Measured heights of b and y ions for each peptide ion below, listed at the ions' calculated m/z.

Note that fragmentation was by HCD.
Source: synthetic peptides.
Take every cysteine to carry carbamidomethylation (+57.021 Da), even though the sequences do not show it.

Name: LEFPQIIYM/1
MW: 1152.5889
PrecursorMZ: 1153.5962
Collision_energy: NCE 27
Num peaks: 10
313.122 7 y2
390.202 16 b3
487.255 4 b4
539.290 4 y4
615.314 47 b5
728.398 100 b6
764.401 60 y6
841.482 46 b7
911.470 19 y7
1004.545 15 b8

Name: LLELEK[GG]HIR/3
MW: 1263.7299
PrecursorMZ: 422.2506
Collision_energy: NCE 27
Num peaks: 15
175.119 20 y1
227.175 22 b2
288.203 13 y2
334.204 11 y4^2+
356.218 5 b3
398.725 13 y5^2+
425.262 27 y3
455.267 50 y6^2+
519.788 100 y7^2+
576.330 89 y8^2+
667.400 23 y4
796.442 23 y5
909.526 13 y6
977.541 2 b7
1038.569 2 y7

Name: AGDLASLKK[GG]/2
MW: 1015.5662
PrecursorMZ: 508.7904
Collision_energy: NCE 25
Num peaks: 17
129.066 6 b2
244.093 50 b3
261.156 11 y1
357.177 21 b4
389.251 12 y2
428.214 19 b5
444.761 5 y7^2+
473.272 5 y8^2+
502.335 15 y3
515.246 3 b6
589.367 79 y4
628.330 5 b7
660.404 100 y5
756.425 4 b8
773.488 17 y6
888.515 6 y7
945.536 4 y8